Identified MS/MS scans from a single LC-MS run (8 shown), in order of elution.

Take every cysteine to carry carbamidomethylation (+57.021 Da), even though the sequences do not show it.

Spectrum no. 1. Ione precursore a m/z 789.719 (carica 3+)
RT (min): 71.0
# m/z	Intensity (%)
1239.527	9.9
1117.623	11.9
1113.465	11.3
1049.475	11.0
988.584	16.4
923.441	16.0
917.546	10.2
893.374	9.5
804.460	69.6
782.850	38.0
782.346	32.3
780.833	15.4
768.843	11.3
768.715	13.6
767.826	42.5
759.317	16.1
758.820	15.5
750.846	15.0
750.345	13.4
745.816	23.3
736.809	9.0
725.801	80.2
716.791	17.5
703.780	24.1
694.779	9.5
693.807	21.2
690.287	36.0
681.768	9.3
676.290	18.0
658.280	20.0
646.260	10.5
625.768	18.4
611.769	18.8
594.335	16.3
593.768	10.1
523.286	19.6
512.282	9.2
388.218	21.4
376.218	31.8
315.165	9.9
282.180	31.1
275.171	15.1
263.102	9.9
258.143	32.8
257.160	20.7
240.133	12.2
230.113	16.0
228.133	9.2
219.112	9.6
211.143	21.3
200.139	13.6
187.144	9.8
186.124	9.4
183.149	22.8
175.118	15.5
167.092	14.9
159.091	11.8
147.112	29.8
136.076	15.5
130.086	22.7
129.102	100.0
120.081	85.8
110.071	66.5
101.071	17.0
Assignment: KGETFSCM[Oxidation]VGHEALPLAFTQK
P(correct): 99%
Modified residues: oxidation on M8; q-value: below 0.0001; Stretches of unproven order: K1-G2, T4-G10, P15-A17
Matched peaks:
| m/z | ion |
|---|---|
| 147.11 | y1 |
| 275.17 | y2 |
| 376.22 | y3 |
| 523.29 | y4 |
| 804.46 | y7 |
| 917.55 | y8 |
| 988.58 | y9 |
| 1117.62 | y10 |
| 186.12 | b2 |
| 315.17 | b3 |
| 1113.47 | b10 |
| 625.77 | b11^2+ |
| 690.29 | b12^2+ |
| 725.80 | b13^2+ |
| 782.35 | b14^2+ |
| 129.10 | y1-H2O |
| 130.09 | y1-NH3 |
| 257.16 | y2-H2O |
| 258.14 | y2-NH3 |
| 893.37 | b8-CH4SO |
| 1049.48 | b10-CH4SO |
| 681.77 | b12-NH3^2+ |
| 183.15 | internal LP-CO |
| 211.14 | internal LP |
| 219.11 | internal AF |
| 230.11 | internal TQ |
| 282.18 | internal ALP |
| 101.07 | immonium Q |
| 110.07 | immonium H |
| 120.08 | immonium F |
| 782.85 | b14^2+ isotope |

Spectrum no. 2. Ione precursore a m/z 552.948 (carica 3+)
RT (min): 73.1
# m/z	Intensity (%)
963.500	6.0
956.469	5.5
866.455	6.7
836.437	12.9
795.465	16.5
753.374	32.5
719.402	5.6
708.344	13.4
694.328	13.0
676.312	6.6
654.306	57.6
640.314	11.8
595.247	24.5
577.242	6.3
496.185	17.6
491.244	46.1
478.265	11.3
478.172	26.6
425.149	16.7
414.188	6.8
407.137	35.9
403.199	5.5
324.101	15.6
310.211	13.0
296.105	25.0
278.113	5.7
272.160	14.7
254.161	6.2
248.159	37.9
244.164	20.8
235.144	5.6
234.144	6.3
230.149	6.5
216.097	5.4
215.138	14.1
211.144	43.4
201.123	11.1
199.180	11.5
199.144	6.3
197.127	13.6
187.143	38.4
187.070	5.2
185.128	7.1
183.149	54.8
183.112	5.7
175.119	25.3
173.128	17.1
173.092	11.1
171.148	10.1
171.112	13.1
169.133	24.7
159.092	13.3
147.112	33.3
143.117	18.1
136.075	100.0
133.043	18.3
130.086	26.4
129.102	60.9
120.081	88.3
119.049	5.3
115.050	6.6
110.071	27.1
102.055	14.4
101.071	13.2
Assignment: CYTAVVPLVYGGETK
P(correct): 99%
Modified residues: only the fixed ones; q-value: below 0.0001; Stretches of unproven order: C1-Y2, G11-E13
Matched peaks:
| m/z | ion |
|---|---|
| 147.11 | y1 |
| 248.16 | y2 |
| 491.24 | y5 |
| 654.31 | y6 |
| 753.37 | y7 |
| 866.46 | y8 |
| 963.50 | y9 |
| 324.10 | b2 |
| 425.15 | b3 |
| 496.19 | b4 |
| 595.25 | b5 |
| 694.33 | b6 |
| 129.10 | y1-H2O |
| 130.09 | y1-NH3 |
| 230.15 | y2-H2O |
| 407.14 | b3-H2O |
| 478.17 | b4-H2O |
| 577.24 | b5-H2O |
| 676.31 | b6-H2O |
| 133.04 | a1 |
| 296.11 | a2 |
| 115.05 | internal GG |
| 143.12 | internal AV-CO |
| 169.13 | internal VP-CO |
| 171.11 | internal AV |
| 171.15 | internal VV-CO |
| 173.09 | internal TA |
| 183.15 | internal PL-CO |
| 187.07 | internal GE |
| 197.13 | internal VP |
| 199.14 | internal VV |
| 211.14 | internal PL |
| 272.16 | internal TAV |
| 278.11 | internal YGG |
| 310.21 | internal VPL |
| 102.06 | immonium E |
| 136.08 | immonium Y |

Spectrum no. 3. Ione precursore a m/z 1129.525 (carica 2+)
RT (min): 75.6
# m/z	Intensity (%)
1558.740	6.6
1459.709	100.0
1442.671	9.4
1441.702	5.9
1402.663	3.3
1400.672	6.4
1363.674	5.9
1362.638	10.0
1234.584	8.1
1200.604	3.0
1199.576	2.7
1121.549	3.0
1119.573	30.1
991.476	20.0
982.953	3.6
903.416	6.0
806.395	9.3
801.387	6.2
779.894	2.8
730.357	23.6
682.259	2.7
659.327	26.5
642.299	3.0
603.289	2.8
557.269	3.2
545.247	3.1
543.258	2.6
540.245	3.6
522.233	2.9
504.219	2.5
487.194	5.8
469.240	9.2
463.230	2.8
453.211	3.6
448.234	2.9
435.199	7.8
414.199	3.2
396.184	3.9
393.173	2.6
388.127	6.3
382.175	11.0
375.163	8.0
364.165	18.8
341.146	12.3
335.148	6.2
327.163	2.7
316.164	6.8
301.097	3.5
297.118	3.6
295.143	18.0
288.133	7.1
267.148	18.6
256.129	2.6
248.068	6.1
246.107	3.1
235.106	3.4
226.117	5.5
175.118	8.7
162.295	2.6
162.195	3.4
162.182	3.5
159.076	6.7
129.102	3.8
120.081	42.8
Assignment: FFSASCVPGADKGQFPNLCR
P(correct): 99%
Modified residues: only the fixed ones; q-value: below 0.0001; Stretches of unproven order: P8-A10, G13-Q14, P16-N17
Matched peaks:
| m/z | ion |
|---|---|
| 175.12 | y1 |
| 335.15 | y2 |
| 448.23 | y3 |
| 659.33 | y5 |
| 806.40 | y6 |
| 991.48 | y8 |
| 1119.57 | y9 |
| 1234.58 | y10 |
| 1459.71 | y13 |
| 730.36 | y13^2+ |
| 779.89 | y14^2+ |
| 903.42 | y16^2+ |
| 295.14 | b2 |
| 382.18 | b3 |
| 453.21 | b4 |
| 540.25 | b5 |
| 545.25 | y4-NH3 |
| 642.30 | y5-NH3 |
| 1441.70 | y13-H2O |
| 1442.67 | y13-NH3 |
| 364.17 | b3-H2O |
| 435.20 | b4-H2O |
| 522.23 | b5-H2O |
| 682.26 | b6-H2O |
| 267.15 | a2 |
| 159.08 | internal SA |
| 226.12 | internal PGA |
| 235.11 | internal FS |
| 246.11 | internal SAS |
| 248.07 | internal SC |
| 341.15 | internal PGAD |
| 393.17 | internal FSAS |
| 469.24 | internal PGADK |
| 120.08 | immonium F |

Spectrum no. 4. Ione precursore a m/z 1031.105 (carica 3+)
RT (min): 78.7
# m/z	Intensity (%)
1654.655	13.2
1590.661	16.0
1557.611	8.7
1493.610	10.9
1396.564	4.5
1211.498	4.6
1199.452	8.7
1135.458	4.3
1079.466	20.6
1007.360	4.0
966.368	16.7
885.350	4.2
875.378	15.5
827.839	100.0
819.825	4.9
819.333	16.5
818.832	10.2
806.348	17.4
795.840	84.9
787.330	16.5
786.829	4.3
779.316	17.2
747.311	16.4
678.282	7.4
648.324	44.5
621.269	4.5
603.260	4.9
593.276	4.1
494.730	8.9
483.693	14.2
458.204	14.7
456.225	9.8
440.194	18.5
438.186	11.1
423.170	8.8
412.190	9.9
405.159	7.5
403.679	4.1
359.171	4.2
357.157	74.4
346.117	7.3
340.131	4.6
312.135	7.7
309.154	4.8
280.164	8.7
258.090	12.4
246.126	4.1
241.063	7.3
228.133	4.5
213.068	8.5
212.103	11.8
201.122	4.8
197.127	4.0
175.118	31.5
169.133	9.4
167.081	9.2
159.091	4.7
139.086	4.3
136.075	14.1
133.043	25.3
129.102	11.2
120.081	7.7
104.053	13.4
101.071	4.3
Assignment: CPVTYGQCLMLNPPNFCEM[Oxidation]DGQCKR
P(correct): 98%
Modified residues: oxidation on M19; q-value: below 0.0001; Stretches of unproven order: C1-P2, M10-N12, P14-F16, C17-D20, G21-K24
Matched peaks:
| m/z | ion |
|---|---|
| 175.12 | y1 |
| 648.32 | y5 |
| 1199.45 | y9 |
| 1557.61 | y12 |
| 779.32 | y12^2+ |
| 1654.66 | y13 |
| 827.84 | y13^2+ |
| 258.09 | b2 |
| 357.16 | b3 |
| 458.20 | b4 |
| 621.27 | b5 |
| 678.28 | b6 |
| 806.35 | b7 |
| 966.37 | b8 |
| 1079.47 | b9 |
| 1135.46 | y9-CH4SO |
| 1396.56 | y11-CH4SO |
| 1493.61 | y12-CH4SO |
| 747.31 | y12-CH4SO^2+ |
| 1590.66 | y13-CH4SO |
| 795.84 | y13-CH4SO^2+ |
| 818.83 | y13-H2O^2+ |
| 819.33 | y13-NH3^2+ |
| 440.19 | b4-H2O |
| 603.26 | b5-H2O |
| 133.04 | a1 |
| 593.28 | a5 |
| 169.13 | internal PV-CO |
| 197.13 | internal PV |
| 201.12 | internal VT |
| 212.10 | internal NP |
| 228.13 | internal LN |
| 309.15 | internal NPP |
| 346.12 | internal GQC |
| 359.17 | internal MLN |
| 405.16 | internal CLM |
| 456.23 | internal MLNP |
| 101.07 | immonium Q |
| 104.05 | immonium M |
| 120.08 | immonium F |
| 136.08 | immonium Y |

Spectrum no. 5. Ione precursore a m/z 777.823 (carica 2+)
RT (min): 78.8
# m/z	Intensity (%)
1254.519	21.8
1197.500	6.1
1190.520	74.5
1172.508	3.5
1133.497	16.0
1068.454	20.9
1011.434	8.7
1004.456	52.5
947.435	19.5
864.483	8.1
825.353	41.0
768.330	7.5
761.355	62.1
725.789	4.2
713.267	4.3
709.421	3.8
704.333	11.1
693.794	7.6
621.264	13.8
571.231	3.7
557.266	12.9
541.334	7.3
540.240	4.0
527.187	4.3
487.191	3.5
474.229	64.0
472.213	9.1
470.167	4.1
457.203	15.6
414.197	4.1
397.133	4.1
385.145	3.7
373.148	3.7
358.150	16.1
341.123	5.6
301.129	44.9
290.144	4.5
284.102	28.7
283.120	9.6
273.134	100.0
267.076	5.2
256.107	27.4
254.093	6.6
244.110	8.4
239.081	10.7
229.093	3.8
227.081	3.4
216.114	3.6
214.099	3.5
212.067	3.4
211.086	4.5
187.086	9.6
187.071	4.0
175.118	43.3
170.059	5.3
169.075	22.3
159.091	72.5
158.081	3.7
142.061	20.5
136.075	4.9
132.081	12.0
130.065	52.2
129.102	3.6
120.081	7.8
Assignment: NWGEGWGFM[Oxidation]PSDR
P(correct): 98%
Modified residues: oxidation on M9; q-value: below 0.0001; Stretches of unproven order: N1-W2, P10-S11
Matched peaks:
| m/z | ion |
|---|---|
| 175.12 | y1 |
| 290.14 | y2 |
| 474.23 | y4 |
| 621.26 | y5 |
| 768.33 | y6 |
| 825.35 | y7 |
| 1011.43 | y8 |
| 1068.45 | y9 |
| 1197.50 | y10 |
| 1254.52 | y11 |
| 301.13 | b2 |
| 358.15 | b3 |
| 487.19 | b4 |
| 457.20 | y4-NH3 |
| 557.27 | y5-CH4SO |
| 704.33 | y6-CH4SO |
| 761.36 | y7-CH4SO |
| 947.44 | y8-CH4SO |
| 1004.46 | y9-CH4SO |
| 1133.50 | y10-CH4SO |
| 1190.52 | y11-CH4SO |
| 283.12 | b2-H2O |
| 284.10 | b2-NH3 |
| 341.12 | b3-NH3 |
| 470.17 | b4-NH3 |
| 527.19 | b5-NH3 |
| 713.27 | b6-NH3 |
| 273.13 | a2 |
| 187.07 | internal GE |
| 373.15 | internal WGE |
| 120.08 | immonium F |
| 159.09 | immonium W |

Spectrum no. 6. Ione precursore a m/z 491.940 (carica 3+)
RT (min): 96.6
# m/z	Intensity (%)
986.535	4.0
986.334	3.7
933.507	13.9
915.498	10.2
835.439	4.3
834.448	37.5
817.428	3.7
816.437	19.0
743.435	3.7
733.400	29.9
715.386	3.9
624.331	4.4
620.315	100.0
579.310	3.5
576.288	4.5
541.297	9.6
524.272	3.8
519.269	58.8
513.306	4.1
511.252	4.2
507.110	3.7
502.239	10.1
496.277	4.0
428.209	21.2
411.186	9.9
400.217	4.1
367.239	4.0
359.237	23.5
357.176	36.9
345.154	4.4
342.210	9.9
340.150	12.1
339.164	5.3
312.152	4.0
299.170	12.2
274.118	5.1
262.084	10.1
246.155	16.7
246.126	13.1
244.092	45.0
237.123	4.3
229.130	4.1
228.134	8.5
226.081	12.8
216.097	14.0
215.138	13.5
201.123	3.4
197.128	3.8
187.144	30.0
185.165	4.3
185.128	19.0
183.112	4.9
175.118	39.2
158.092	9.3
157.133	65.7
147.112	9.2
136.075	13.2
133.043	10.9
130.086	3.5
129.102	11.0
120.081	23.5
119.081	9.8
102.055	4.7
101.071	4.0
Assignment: LALADGVTMQVTVR
P(correct): 90%
Modified residues: none; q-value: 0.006; Stretches of unproven order: L1-A2, L3-G6, M9-V13
Matched peaks:
| m/z | ion |
|---|---|
| 175.12 | y1 |
| 733.40 | y6 |
| 834.45 | y7 |
| 185.13 | b2 |
| 541.30 | b6 |
| 158.09 | y1-NH3 |
| 715.39 | y6-H2O |
| 816.44 | y7-H2O |
| 817.43 | y7-NH3 |
| 915.50 | y8-H2O |
| 157.13 | a2 |
| 513.31 | a6 |
| 244.09 | internal ADG |
| 357.18 | internal LADG |
| 101.07 | immonium Q |

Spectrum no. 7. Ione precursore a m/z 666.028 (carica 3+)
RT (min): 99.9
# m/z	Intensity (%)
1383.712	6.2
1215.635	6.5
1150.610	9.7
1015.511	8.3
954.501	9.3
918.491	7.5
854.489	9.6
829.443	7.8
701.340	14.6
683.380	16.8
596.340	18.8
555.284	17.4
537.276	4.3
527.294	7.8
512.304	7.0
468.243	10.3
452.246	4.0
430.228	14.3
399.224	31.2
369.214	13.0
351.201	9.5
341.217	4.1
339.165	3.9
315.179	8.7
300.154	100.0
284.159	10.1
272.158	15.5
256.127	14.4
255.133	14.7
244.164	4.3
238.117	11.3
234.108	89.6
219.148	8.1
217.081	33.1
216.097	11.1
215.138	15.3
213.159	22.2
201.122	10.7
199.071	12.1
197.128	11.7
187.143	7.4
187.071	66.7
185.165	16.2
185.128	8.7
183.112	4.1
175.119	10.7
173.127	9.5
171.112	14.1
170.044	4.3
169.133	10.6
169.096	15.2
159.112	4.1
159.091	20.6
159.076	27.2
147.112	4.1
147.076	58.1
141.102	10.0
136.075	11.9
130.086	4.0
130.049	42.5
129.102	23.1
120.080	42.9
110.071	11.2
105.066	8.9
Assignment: DALVLTPASLWKPSSPVSQ
P(correct): 99%
Modified residues: none; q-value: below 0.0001; Stretches of unproven order: D1-A2, P7-A8, S9-L10, P13-S15, P16-V17
Matched peaks:
| m/z | ion |
|---|---|
| 147.08 | y1 |
| 234.11 | y2 |
| 430.23 | y4 |
| 701.34 | y7 |
| 829.44 | y8 |
| 1015.51 | y9 |
| 1215.64 | y11 |
| 1383.71 | y13 |
| 187.07 | b2 |
| 300.15 | b3 |
| 399.22 | b4 |
| 512.30 | b5 |
| 130.05 | y1-NH3 |
| 216.10 | y2-H2O |
| 217.08 | y2-NH3 |
| 159.08 | a2 |
| 272.16 | a3 |
| 141.10 | internal PA-CO |
| 169.10 | internal PA |
| 169.13 | internal PV-CO |
| 173.13 | internal SL-CO |
| 183.11 | internal SL-H2O |
| 185.13 | internal AL |
| 185.17 | internal LV-CO |
| 187.14 | internal LT-CO |
| 197.13 | internal PV |
| 201.12 | internal SL |
| 213.16 | internal LV |
| 215.14 | internal LT |
| 238.12 | internal PAS-H2O |
| 256.13 | internal PAS |
| 284.16 | internal SPV |
| 315.18 | internal WK |
| 369.21 | internal PASL |
| 468.24 | internal PSSPV |
| 683.38 | internal PASLWK |
| 159.09 | immonium W |

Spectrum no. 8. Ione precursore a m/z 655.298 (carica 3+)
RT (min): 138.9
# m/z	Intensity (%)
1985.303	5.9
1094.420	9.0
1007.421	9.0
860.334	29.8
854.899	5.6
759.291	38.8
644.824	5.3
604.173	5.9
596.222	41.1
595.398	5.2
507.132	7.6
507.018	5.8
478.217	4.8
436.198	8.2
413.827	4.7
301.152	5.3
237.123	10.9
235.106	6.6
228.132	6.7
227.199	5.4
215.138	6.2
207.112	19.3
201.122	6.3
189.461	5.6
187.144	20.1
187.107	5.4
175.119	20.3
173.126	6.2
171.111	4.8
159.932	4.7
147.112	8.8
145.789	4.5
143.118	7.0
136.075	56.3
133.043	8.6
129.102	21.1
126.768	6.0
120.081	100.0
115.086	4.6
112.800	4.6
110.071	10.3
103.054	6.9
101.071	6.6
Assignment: VGNCLIGGVSFTYCCTR
P(correct): 90%
Modified residues: only the fixed ones; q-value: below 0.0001; Stretches of unproven order: V1-V9, C15-T16
Matched peaks:
| m/z | ion |
|---|---|
| 175.12 | y1 |
| 436.20 | y3 |
| 596.22 | y4 |
| 759.29 | y5 |
| 860.33 | y6 |
| 1007.42 | y7 |
| 1094.42 | y8 |
| 129.10 | a2 |
| 143.12 | internal IG-CO |
| 171.11 | internal IG |
| 187.11 | internal VS |
| 207.11 | internal SF-CO |
| 235.11 | internal SF |
| 301.15 | internal GGVS |
| 120.08 | immonium F |
| 133.04 | immonium C(cam) |
| 136.08 | immonium Y |

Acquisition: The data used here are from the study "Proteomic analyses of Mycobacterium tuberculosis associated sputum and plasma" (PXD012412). Species in the dataset: Mycobacterium tuberculosis and Homo sapiens. Protease for the digest: trypsin. The spectra come from Q Exactive, and fragmentation was by HCD.